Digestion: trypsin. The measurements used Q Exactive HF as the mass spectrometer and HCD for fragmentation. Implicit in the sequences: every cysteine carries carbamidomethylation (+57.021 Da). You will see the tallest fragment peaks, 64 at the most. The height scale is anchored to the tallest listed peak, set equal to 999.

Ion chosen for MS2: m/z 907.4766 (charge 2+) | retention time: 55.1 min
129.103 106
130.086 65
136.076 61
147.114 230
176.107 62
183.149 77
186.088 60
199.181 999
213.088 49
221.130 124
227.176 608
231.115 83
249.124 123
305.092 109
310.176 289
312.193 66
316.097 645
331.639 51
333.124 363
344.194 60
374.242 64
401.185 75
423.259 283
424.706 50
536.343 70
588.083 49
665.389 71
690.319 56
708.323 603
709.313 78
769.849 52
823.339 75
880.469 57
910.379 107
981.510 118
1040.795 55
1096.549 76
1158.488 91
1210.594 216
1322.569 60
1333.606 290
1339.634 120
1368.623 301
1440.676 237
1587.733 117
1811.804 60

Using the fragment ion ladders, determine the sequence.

For precursor m/z 907.4766 and charge 2+: neutral mass 1812.939 Da.

Reading from the C-terminal end, the y series starts at water plus a proton (19.018):
y1 147.114: +128.096 = K
y2 310.176: +163.062 = Y
y3 423.259: +113.083 = L/I
y4 536.343: +113.084 = L/I
y5 665.389: +129.046 = E
y7 880.469: +215.080 = tentatively N + T, or Q + S, order unknown
y8 981.510: +101.041 = T
y9 1096.549: +115.039 = D
y10 1210.594: +114.045 = N
y11 1339.634: +129.040 = E
y12 1440.676: +101.042 = T
y13 1587.733: +147.057 = F
Step from the final y ion to the whole peptide (MH+): 226.21 = a gap of unknown composition

b series, read from the N-terminus, beginning at a proton (1.007):
b2 227.176: +226.169 = a gap consistent with L/I + L/I
b3 374.242: +147.066 = F

Reading, N- to C-terminus: [226.169]FTENDT[215.080]ELLYK (unresolved stretches are given as masses). Read L as L or I.

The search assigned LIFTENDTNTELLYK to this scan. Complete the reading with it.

226.169 = LI (calculated 226.168)
215.080 = NT (calculated 215.091)
Peptide mass: 1812.915 Da (calculated).

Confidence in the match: 0.90
Peaks accounted for: 129.103 (y1-H2O), 130.086 (y1-NH3), 136.076 (immonium Y), 147.114 (y1), 199.181 (a2), 221.130 (internal FT-CO), 227.176 (b2), 249.124 (internal FT), 310.176 (y2), 374.242 (b3), 423.259 (y3), 536.343 (y4), 665.389 (y5), 880.469 (y7), 981.510 (y8), 1096.549 (y9), 1210.594 (y10), 1339.634 (y11), 1440.676 (y12), 1587.733 (y13)
Probable second peptide in the scan: QGM(ox)LPLTFSDPADYDK, 2+, precursor 907.41. Ions: 186.088 (b2), 333.124 (b3), 708.323 (y6), 910.379 (y8), 1158.488 (y10), 1368.623 (y12)